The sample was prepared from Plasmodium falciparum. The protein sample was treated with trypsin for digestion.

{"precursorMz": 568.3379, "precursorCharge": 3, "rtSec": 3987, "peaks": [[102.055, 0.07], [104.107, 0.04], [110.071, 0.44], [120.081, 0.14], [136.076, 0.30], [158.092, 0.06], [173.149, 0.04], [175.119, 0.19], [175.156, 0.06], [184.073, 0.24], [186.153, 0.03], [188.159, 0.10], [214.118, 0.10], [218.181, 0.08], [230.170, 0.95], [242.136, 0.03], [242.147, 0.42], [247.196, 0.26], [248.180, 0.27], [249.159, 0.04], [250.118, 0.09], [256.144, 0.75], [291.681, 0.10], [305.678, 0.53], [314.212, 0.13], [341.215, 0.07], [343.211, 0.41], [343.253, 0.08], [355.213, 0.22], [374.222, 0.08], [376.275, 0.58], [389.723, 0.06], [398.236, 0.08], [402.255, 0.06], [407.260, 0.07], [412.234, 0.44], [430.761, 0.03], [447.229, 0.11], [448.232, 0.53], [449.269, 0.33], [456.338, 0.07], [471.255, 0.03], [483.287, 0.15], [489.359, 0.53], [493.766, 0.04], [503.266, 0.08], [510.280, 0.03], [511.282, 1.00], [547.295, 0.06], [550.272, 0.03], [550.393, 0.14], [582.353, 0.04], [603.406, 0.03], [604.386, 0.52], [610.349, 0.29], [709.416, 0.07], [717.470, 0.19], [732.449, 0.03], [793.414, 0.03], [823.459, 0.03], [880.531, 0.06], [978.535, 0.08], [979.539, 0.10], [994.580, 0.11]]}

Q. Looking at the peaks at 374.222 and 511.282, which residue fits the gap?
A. The separation is 137.060, consistent with histidine (H) at residue mass 137.059.

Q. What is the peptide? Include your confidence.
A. [TMT6plex]-GSHVVNYIDIK[TMT6plex], very high

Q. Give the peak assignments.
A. 376.28 (y(1)+), 489.36 (y(2)+), 604.39 (y(3)+), 717.47 (y(4)+), 880.53 (y(5)+), 994.58 (y(6)+), 374.22 (b(2)+), 511.28 (b(3)+), 256.14 (b(3)++), 610.35 (b(4)+), 305.68 (b(4)++), 709.42 (b(5)+), 355.21 (b(5)++), 823.46 (b(6)+), 412.23 (b(6)++), 493.77 (b(7)++), 483.29 (a(3)+), 582.35 (a(4)+), 214.12 (internal VN), 110.07 (Imm-H), 136.08 (Imm-Y), 230.17 (whole tag)